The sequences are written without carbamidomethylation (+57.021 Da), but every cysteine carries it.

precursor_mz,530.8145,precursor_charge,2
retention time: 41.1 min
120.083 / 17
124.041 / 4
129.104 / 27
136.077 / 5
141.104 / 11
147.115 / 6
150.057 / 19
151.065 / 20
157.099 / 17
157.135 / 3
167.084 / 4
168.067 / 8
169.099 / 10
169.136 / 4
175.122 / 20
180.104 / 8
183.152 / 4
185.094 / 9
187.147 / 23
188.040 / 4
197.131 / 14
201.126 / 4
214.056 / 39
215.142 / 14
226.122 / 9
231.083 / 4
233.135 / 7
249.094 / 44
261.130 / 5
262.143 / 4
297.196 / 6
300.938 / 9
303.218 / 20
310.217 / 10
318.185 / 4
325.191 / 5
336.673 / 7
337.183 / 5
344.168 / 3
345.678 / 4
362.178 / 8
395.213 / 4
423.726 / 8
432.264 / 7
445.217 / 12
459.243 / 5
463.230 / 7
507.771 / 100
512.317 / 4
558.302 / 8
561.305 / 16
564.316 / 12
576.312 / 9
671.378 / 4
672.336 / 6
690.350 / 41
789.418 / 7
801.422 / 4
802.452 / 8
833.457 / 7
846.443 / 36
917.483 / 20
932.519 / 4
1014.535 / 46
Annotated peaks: {"y(1)": 147.115, "y(2)": 262.143, "b(3)-H2O": 325.191, "y(7)": 833.457, "y(8)": 932.519}
Top hit: KVDVILMDK (90%)
Modified residues: none
Molecular formula: C47H85N11O14S
Theoretical neutral mass: 1059.5998 Da
Intensity explained: 3%
Bonds covered: 4 of 8
Residues the ladder does not order: D3-M7

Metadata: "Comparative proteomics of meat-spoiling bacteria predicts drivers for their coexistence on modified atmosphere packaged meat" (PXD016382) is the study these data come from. Conditions of this sample: material: bacterial cells; medium: meat simulation medium; time: exponential growth phase. Cleaved with trypsin. Instrument used: Q Exactive HF-X. Fragmentation used: HCD.